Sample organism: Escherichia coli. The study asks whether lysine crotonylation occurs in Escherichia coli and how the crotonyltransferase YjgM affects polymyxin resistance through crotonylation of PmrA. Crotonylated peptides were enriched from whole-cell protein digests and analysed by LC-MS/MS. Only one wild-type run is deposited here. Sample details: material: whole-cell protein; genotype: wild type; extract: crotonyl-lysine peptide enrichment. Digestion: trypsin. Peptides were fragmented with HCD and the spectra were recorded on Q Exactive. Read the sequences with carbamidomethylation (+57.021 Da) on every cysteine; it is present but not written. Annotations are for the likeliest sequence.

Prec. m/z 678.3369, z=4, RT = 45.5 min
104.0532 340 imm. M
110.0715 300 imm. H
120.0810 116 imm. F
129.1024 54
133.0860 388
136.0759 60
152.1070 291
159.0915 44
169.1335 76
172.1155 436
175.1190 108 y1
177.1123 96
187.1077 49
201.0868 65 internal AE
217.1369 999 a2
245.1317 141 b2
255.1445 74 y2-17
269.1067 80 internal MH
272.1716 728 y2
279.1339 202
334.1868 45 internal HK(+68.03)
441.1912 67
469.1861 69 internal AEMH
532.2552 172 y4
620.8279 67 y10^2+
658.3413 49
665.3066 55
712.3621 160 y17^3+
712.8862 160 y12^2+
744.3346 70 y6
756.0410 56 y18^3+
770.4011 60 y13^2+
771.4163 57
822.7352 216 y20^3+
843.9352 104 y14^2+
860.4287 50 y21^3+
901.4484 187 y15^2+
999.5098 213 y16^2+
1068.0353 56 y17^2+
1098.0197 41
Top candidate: MIAEMHK(+68.03)DFDALNILRPDMEPR, 0.99
Mods: crotonylation on K7
Explained intensity: 70%
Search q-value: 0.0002
Protein: Cysteine--tRNA ligase (cysS, Q8XCT9)
Protein positions: 92-113